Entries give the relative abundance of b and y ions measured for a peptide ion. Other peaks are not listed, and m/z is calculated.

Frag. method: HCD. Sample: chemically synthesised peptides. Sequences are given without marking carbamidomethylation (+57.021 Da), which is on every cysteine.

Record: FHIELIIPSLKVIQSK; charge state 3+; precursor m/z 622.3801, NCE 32
[
(147.113, 29) = y1+
(234.145, 10) = y2+
(285.135, 84) = b2+
(351.729, 5) = y6++
(362.203, 8) = y3+
(398.219, 26) = b3+
(451.787, 5) = y8++
(475.287, 13) = y4+
(500.314, 69) = y9++
(527.261, 12) = b4+
(556.856, 14) = y10++
(574.356, 18) = y5+
(640.345, 45) = b5+
(669.940, 6) = y12++
(702.451, 15) = y6+
(734.461, 13) = y13++
(753.429, 66) = b6+
(791.003, 17) = y14++
(815.535, 7) = y7+
(866.513, 18) = b7+
(902.567, 11) = y8+
(999.620, 100) = y9+
(1112.704, 13) = y10+
]

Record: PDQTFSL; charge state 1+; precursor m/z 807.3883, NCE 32
[
(213.087, 45) = b2+
(219.134, 9) = y2+
(341.146, 100) = b3+
(366.202, 3) = y3+
(442.193, 40) = b4+
(467.250, 2) = y4+
(589.262, 11) = b5+
(595.309, 1) = y5+
(676.294, 6) = b6+
]

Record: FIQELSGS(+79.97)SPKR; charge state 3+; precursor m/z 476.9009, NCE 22
[
(175.119, 22) = y1+
(261.160, 100) = b2+
(356.163, 4) = y6++
(389.218, 25) = b3+
(399.679, 22) = y7++
(456.221, 27) = y8++
(487.299, 5) = y4+
(518.261, 14) = b4+
(520.742, 40) = y9++
(584.772, 98) = y10++
(641.314, 17) = y11++
(798.351, 6) = y7+
(911.435, 5) = y8+
]

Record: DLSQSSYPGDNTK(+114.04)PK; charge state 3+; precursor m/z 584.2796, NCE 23
[
(229.118, 32) = b2+
(244.166, 12) = y2+
(316.150, 7) = b3+
(444.209, 2) = b4+
(485.751, 79) = y8++
(531.241, 4) = b5+
(567.283, 13) = y9++
(587.351, 3) = y4+
(610.799, 7) = y10++
(618.273, 4) = b6+
(654.315, 27) = y11++
(701.394, 7) = y5+
(718.344, 16) = y12++
(761.860, 100) = y13++
(781.336, 3) = b7+
(816.421, 3) = y6+
(873.442, 12) = y7+
(970.495, 52) = y8+
(1133.559, 3) = y9+
(1220.591, 4) = y10+
(1307.623, 6) = y11+
]

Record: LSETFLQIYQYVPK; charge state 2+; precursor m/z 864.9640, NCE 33
[
(147.113, 11) = y1+
(201.123, 14) = b2+
(244.166, 100) = y2+
(330.166, 5) = b3+
(343.234, 16) = y3+
(431.214, 9) = b4+
(506.297, 11) = y4+
(578.282, 9) = b5+
(634.356, 8) = y5+
(691.366, 4) = b6+
(797.419, 23) = y6+
(819.425, 5) = b7+
(910.503, 16) = y7+
(932.509, 3) = b8+
(1038.562, 20) = y8+
(1151.646, 16) = y9+
(1298.714, 7) = y10+
(1399.762, 4) = y11+
]

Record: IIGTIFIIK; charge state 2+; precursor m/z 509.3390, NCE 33
[
(147.113, 4) = y1+
(227.175, 16) = b2+
(260.197, 10) = y2+
(284.197, 2) = b3+
(373.281, 9) = y3+
(385.245, 2) = b4+
(520.349, 11) = y4+
(633.433, 5) = y5+
(645.397, 6) = b6+
(734.481, 5) = y6+
(791.503, 100) = y7+
(904.587, 22) = y8+
]

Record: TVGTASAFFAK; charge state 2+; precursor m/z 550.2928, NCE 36
[
(147.113, 22) = y1+
(201.123, 86) = b2+
(218.150, 34) = y2+
(258.145, 16) = b3+
(365.218, 71) = y3+
(450.235, 1) = y9++
(512.287, 45) = y4+
(583.324, 18) = y5+
(670.356, 30) = y6+
(741.393, 25) = y7+
(842.441, 10) = y8+
(899.462, 100) = y9+
(998.531, 2) = y10+
]

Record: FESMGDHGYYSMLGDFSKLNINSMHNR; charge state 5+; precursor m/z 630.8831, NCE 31
[
(175.119, 8) = y1+
(213.614, 2) = y3++
(277.118, 40) = b2+
(289.162, 9) = y2+
(322.650, 4) = y5++
(364.150, 7) = b3+
(379.672, 2) = y6++
(426.221, 22) = y3+
(436.214, 2) = y7++
(487.586, 1) = y12+++
(493.235, 1) = y8++
(525.928, 1) = y13+++
(544.935, 10) = y14+++
(549.777, 6) = y9++
(557.261, 11) = y4+
(582.630, 9) = y15+++
(613.825, 10) = y10++
(626.310, 1) = y16+++
(644.293, 20) = y5+
(655.321, 2) = y17+++
(657.341, 19) = y11++
(730.875, 17) = y12++
(758.336, 30) = y6+
(788.388, 16) = y13++
(816.899, 100) = y14++
(871.420, 10) = y7+
(873.441, 38) = y15++
(886.073, 2) = y23+++
(938.961, 7) = y16++
(982.477, 5) = y17++
(985.463, 23) = y8+
(1024.383, 4) = b9+
(1098.547, 16) = y9+
(1226.642, 1) = y10+
]

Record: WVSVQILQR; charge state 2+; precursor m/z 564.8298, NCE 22
[
(175.119, 3) = y1+
(286.155, 38) = b2+
(303.178, 5) = y2+
(373.187, 6) = b3+
(416.262, 6) = y3+
(422.256, 2) = y7++
(472.255, 1) = b4+
(529.346, 6) = y4+
(600.314, 2) = b5+
(657.404, 14) = y5+
(713.398, 2) = b6+
(756.473, 8) = y6+
(826.482, 3) = b7+
(843.505, 100) = y7+
(942.573, 6) = y8+
(954.541, 1) = b8+
]

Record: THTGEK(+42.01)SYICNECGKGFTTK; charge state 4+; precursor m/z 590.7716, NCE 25
[
(147.113, 3) = y1+
(239.114, 4) = b2+
(340.162, 1) = b3+
(348.669, 14) = b6++
(392.185, 9) = b7++
(434.525, 3) = y11+++
(472.220, 11) = y12+++
(473.717, 5) = b8++
(526.226, 5) = b5+
(526.574, 12) = y13+++
(530.259, 2) = b9++
(553.298, 3) = y5+
(555.585, 2) = y14+++
(571.269, 11) = y10++
(612.287, 5) = y15+++
(651.284, 100) = y11++
(696.331, 11) = b6+
(707.826, 78) = y12++
(783.363, 14) = b7+
(789.358, 37) = y13++
(832.874, 35) = y14++
(898.445, 3) = y8+
(946.427, 14) = b8+
(1059.510, 1) = b9+
]

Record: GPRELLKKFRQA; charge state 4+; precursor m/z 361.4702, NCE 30
[
(155.081, 5) = b2+
(156.095, 6) = b3++
(217.131, 4) = y5+++
(218.114, 4) = y2+
(220.616, 5) = b4++
(277.158, 7) = b5++
(297.524, 6) = y7+++
(311.183, 22) = b3+
(325.193, 25) = y5++
(335.219, 6) = y8+++
(357.222, 11) = b9+++
(374.215, 14) = y3+
(389.240, 55) = y6++
(409.256, 6) = b10+++
(430.266, 36) = y10+++
(440.225, 37) = b4+
(445.782, 39) = y7++
(451.942, 7) = b11+++
(462.617, 46) = y11+++
(502.324, 10) = y8++
(521.283, 84) = y4+
(553.309, 31) = b5+
(649.378, 100) = y5+
(666.393, 12) = b6+
(777.473, 14) = y6+
(794.488, 5) = b7+
]

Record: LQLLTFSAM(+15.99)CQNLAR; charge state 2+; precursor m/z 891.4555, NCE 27
[
(175.119, 17) = y1+
(242.150, 100) = b2+
(246.156, 11) = y2+
(355.234, 92) = b3+
(359.240, 12) = y3+
(468.318, 16) = b4+
(473.283, 12) = y4+
(569.366, 12) = b5+
(601.342, 7) = y5+
(607.276, 7) = y10++
(657.800, 12) = y11++
(714.342, 7) = y12++
(716.434, 6) = b6+
(761.372, 20) = y6+
(770.884, 15) = y13++
(803.466, 2) = b7+
(908.408, 29) = y7+
(979.445, 35) = y8+
(1021.539, 2) = b9+
(1066.477, 75) = y9+
(1213.545, 66) = y10+
(1314.593, 78) = y11+
(1423.671, 2) = b12+
(1427.677, 27) = y12+
(1540.761, 16) = y13+
]